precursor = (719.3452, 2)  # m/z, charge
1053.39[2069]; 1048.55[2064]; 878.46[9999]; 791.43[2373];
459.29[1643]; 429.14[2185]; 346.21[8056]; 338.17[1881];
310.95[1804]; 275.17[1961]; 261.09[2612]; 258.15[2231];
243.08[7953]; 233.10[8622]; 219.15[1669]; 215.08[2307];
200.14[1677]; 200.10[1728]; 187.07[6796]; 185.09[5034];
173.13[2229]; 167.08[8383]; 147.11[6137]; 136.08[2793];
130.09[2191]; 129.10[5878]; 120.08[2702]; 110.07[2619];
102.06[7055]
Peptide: EMEGLSSSSAIAQK
Assignment confidence: confident
Alternatives: none
Mods: none
Precursor error: -4.1 ppm
Bonds covered: 8 of 13
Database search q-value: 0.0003
Neutral mass: 1436.676 Da
Peak annotations: 102.06 a1, 129.10 y1-H2O, 130.09 y1-NH3, 147.11 y1, 187.07 int. EG, 200.10 int. AQ, 233.10 a2, 243.08 b2-H2O, 258.15 y2-NH3, 261.09 b2, 275.17 y2, 346.21 y3, 429.14 b4-H2O, 459.29 y4, 791.43 y8, 878.46 y9, 1048.55 y11

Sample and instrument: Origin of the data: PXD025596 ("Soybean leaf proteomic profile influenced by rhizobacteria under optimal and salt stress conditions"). The analysed material came from Glycine max. Leaf protein extracted with a plant total protein kit after methanol/acetone washes, tryptic digestion, shotgun LC-MS/MS on Orbitrap, Mascot search against soybean RefSeq. Sample details: material: leaf; setting: growth chamber, vermiculite; time: 28 days after planting. Proteolysis was carried out with trypsin. The instrument in this experiment was Q Exactive HF.